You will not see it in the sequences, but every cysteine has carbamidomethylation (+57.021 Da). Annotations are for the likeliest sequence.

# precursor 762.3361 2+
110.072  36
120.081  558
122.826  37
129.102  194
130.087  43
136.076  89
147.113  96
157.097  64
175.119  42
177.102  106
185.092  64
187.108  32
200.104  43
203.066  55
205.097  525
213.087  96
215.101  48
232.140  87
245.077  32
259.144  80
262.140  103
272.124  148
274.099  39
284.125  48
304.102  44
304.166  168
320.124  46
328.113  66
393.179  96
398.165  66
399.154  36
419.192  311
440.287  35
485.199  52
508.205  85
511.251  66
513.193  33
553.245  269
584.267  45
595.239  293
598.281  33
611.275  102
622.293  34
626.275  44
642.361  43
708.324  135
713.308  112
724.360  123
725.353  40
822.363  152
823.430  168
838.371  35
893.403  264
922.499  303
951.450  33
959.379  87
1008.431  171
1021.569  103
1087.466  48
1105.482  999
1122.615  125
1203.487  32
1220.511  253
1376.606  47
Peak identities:
- y1 +K, 147.113
- y2 +D, 262.140
- y3 +M, 393.179
- y4 +D, 508.205
- y5 +S, 595.239
- y6 +L, 708.324
- y7 +N, 822.363
- y8 +A, 893.403
- y9 +D, 1008.431
- y10 +P, 1105.482
- y10(2+), 553.245
- y11 +D, 1220.511
- y13 +GV, 1376.606
- b2 +FG, 205.097
- b3 +V, 304.166
- b4 +D, 419.192
- y1-18, 129.102
- y1-17, 130.087
- y10-18, 1087.466
- y11-17, 1203.487
- a2, 177.102
- int(GV), 157.097
- int(DP-28), 185.092
- int(VD-28), 187.108
- int(SD), 203.066
- int(DP), 213.087
- int(VD), 215.101
- int(GVD), 272.124
- int(PDA), 284.125
- int(DPD), 328.113
- int(PDAN), 398.165
- int(DPDA), 399.154
- int(PDANL), 511.251
- int(PDANLS), 598.281
- imm F, 120.081
Likeliest peptide: FGVDPDANLSDMDK - 0.99
Mods: none
Theoretical neutral mass: 1522.6610 Da
Backbone bonds with an ion: 13 of 13
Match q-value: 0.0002
Precursor neutral mass: 1522.658 Da
Order not shown by the fragments: none

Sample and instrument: Source organism: Pocillopora acuta. Conditions of this sample: material: whole larvae (pool of 10); time: stage 4 settler. Protein cleavage by trypsin. Fragment spectra were generated by HCD and measured on Q Exactive HF.